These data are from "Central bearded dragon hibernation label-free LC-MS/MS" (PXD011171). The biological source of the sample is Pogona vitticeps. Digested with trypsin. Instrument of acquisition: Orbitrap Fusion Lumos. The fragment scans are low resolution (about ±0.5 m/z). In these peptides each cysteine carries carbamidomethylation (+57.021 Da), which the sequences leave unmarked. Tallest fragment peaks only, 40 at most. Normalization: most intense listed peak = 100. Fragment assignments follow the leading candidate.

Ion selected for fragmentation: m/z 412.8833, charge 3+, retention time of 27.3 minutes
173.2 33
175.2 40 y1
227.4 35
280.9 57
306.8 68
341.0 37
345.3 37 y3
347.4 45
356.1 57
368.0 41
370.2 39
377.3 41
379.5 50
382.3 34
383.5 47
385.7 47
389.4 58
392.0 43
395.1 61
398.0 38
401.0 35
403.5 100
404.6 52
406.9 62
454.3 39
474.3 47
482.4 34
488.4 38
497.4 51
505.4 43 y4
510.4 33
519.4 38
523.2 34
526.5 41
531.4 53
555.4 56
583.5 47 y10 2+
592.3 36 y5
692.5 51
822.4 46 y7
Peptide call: ASKKTESCLGR [almost certain]
Modifications: only the fixed ones; Elemental formula: C49H89N17O18S; Precursor error: -0.9 ppm; Backbone bonds with an ion: 6 of 10; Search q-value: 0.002; Organism: Pogona vitticeps; Precursor neutral mass: 1235.628 Da